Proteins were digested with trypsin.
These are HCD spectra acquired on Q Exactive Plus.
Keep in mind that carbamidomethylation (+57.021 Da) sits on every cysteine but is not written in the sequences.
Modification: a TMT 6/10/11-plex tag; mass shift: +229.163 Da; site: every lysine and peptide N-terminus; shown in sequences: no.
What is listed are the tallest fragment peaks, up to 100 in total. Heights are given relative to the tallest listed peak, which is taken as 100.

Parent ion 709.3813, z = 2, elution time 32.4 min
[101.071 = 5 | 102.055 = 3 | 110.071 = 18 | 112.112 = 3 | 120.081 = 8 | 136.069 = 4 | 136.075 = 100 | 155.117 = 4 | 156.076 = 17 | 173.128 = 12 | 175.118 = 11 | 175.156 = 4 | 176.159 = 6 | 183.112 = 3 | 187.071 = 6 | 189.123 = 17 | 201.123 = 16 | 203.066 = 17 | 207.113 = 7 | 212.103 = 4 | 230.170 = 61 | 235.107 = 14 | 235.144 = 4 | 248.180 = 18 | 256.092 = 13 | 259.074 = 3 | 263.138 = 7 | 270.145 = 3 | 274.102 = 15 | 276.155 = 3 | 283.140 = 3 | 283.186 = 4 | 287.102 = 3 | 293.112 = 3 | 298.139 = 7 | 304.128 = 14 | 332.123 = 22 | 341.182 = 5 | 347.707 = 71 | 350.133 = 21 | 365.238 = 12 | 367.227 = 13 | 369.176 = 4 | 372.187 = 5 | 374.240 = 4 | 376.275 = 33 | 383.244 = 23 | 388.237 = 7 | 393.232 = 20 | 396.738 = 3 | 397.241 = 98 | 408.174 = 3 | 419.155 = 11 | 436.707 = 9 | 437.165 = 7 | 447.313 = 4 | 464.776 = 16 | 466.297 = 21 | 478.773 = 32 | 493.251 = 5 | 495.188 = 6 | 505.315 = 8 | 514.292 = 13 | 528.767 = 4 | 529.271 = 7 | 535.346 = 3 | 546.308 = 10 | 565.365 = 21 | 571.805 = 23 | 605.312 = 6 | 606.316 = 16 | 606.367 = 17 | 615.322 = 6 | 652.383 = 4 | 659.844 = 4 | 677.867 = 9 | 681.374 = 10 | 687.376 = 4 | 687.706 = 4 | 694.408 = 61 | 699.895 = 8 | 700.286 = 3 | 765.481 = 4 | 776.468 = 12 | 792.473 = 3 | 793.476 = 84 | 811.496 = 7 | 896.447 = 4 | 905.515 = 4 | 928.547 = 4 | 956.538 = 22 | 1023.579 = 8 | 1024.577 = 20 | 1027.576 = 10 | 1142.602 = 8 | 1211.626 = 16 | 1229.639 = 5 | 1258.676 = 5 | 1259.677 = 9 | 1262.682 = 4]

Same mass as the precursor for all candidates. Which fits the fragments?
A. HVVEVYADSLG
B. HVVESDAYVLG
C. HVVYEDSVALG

HVVEVYADSLG, choice A.

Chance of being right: 99%
Peak identities: 136.075 = Y immonium, 397.241 = b5^2+, 793.476 = b5, 694.408 = b4, 230.170 = whole tag, 478.773 = b6^2+, 571.805 = b8^2+, 956.538 = b6, 350.133 = int YAD, 466.297 = b2, 565.365 = b3, 110.071 = H immonium, 203.066 = int DS, 189.123 = y2, 201.123 = int SL, 1211.626 = b9-18, 606.316 = b9-18^2+, 274.102 = int ADS, 235.107 = int YA, 367.227 = b1, 514.292 = b7^2+, 256.092 = int ADS-18, 173.128 = int SL-28, 1027.576 = b7, 1142.602 = b8, 437.165 = int YADS, 207.113 = int YA-28, 388.237 = b5-18^2+, 263.138 = int VY, 615.322 = b9^2+, 187.071 = int AD, 1229.639 = b9, 235.144 = int VY-28, 765.481 = a5, 928.547 = a6, 102.055 = E immonium, 276.155 = y3, 183.112 = int SL-18